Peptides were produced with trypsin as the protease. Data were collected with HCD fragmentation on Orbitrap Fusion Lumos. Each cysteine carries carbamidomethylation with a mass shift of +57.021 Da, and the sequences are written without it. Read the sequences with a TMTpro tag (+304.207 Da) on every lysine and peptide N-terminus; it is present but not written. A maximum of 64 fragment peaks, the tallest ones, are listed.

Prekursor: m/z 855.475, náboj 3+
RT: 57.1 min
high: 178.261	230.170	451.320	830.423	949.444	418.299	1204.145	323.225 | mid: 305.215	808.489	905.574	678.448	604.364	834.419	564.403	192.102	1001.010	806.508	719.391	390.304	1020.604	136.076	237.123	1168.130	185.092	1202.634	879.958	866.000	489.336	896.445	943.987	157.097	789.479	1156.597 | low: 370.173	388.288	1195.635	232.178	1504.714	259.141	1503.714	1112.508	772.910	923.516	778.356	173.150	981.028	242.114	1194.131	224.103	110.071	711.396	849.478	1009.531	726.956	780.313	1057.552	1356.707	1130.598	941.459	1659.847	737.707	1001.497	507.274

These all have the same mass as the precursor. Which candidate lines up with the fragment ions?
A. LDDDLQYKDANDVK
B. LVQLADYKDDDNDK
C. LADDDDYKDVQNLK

Option C, LADDDDYKDVQNLK. Matching the b and y ions to the spectrum gives 3 for A, 3 for B and 25 for C.

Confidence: 99%
What each peak is: immonium Y = 136.076, intact tag = 305.215, a_1 = 390.304, b_1 = 418.299, y_1 = 451.320, b_2 = 489.336, y_2 = 564.403, b_3 = 604.364, y_3 = 678.448, int DYK = 711.396, b_4 = 719.391, y_7++ = 726.956, b_8++ = 772.910, y_4-NH3 = 789.479, y_4 = 806.508, y_8++ = 808.489, b_9++ = 830.423, b_5 = 834.419, precursor-H2O+++ = 849.478, y_9++ = 866.000, b_10++ = 879.958, y_5 = 905.574, y_10++ = 923.516, b_11++ = 943.987, b_6 = 949.444, y_11++ = 981.028, b_12++ = 1001.010, y_6 = 1020.604, b_13++ = 1057.552, b_7 = 1112.508, b_9 = 1659.847